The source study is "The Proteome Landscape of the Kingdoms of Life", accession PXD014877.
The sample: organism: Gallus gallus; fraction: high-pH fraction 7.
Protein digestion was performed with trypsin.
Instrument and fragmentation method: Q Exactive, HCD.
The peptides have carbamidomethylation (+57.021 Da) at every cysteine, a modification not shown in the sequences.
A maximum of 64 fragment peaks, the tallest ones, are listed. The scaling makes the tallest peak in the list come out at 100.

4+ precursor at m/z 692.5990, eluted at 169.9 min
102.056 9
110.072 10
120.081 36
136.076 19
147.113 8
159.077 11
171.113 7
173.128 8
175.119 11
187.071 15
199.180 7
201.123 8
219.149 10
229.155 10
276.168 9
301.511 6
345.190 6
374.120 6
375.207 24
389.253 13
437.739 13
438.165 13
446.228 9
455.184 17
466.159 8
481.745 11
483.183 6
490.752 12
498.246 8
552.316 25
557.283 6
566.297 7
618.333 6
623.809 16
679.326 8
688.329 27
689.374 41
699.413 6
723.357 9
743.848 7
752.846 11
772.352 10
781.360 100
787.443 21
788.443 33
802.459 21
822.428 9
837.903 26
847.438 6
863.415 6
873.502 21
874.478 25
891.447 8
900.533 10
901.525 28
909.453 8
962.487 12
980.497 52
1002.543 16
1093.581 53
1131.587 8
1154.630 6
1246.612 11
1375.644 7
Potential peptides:
  FVNHPQVSALLGEEDEEALHYLTR - 0.99
Calculated mass: 2766.3613 Da | Mass error: +2.0 ppm | Share of listed intensity explained: 73% | Observed mass: 2766.367 Da | Peptide ends: one end was not made by the enzyme | Stretches of unproven order: F1-H4, P5-Q6
Annotated peaks: imm E at 102.056, imm H at 110.072, imm F at 120.081, imm Y at 136.076, int(SA) at 159.077, int(LG) at 171.113, y1 at 175.119, int(GE) at 187.071, a2 at 219.149, y2 at 276.168, y5++ at 345.190, int(EED) at 374.120, y3 at 389.253, b8-H2O++ at 446.228, b9-H2O++ at 481.745, b9++ at 490.752, b4 at 498.246, y4 at 552.316, y9-H2O++ at 557.283, y9++ at 566.297, y10++ at 623.809, y11-H2O++ at 679.326, y11++ at 688.329, y5 at 689.374, b6 at 723.357, y12-H2O++ at 743.848, y12++ at 752.846, y13-H2O++ at 772.352, y13++ at 781.360, y6 at 802.459, b7 at 822.428, y14++ at 837.903, y7 at 873.502, b8-H2O at 891.447, b8 at 909.453, b9-H2O at 962.487, b9 at 980.497, y8 at 1002.543, b10 at 1093.581, y9 at 1131.587, y10 at 1246.612, y11 at 1375.644